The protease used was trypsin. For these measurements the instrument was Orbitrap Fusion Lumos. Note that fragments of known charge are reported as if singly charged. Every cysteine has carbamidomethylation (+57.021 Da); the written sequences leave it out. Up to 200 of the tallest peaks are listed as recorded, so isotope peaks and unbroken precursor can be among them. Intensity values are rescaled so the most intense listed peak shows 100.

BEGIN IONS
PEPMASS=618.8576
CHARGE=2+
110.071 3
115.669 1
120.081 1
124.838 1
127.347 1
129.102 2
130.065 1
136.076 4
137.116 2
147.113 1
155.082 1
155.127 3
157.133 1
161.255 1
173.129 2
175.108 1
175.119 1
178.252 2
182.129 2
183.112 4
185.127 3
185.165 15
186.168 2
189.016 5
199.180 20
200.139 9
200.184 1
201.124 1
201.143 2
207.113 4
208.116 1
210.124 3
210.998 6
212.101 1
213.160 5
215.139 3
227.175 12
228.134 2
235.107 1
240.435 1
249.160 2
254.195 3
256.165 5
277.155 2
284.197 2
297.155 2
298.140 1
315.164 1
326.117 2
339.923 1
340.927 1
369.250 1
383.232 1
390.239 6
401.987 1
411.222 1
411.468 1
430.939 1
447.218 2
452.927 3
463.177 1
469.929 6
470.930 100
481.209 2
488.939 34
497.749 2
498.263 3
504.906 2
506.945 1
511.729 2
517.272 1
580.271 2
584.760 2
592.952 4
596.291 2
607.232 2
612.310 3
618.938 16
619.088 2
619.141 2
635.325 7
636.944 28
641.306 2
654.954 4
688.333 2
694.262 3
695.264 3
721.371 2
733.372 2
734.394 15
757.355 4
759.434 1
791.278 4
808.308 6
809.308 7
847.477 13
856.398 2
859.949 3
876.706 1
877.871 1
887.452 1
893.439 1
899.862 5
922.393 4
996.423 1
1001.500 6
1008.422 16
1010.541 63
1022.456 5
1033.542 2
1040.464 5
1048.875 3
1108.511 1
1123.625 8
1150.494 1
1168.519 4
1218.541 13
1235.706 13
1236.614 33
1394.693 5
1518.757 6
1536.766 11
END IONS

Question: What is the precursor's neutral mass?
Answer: Neutral mass: 1235.701 Da; formula: (m/z − 1.00728) × 2.

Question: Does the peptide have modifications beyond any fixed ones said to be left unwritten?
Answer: Yes - a heavy SILAC label on K10.

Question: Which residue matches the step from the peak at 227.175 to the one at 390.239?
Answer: A residue mass of 163.063, that of tyrosine (Y), matches the observed gap of 163.064.

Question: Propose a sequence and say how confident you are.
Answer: IIYIVHDEVK[Label:13C(6)15N(2)] (0.99)

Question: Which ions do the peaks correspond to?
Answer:
immonium H	110.071
immonium Y	136.076
y1-H2O	137.116
y1	155.127
a2	199.180
a2 iso1	200.184
b2	227.175
y2	254.195
b3	390.239
y4	498.263
y5	635.325
y6	734.394
y7	847.477
y8	1010.541
y9	1123.625

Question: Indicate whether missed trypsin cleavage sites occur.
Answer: It has none.

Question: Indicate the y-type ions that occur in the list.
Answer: y1, y2, y4, y5, y6, y7, y8 and y9.

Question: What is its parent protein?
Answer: Proteasome subunit alpha type-3 (PSMA3, P25788), residues 197 to 206.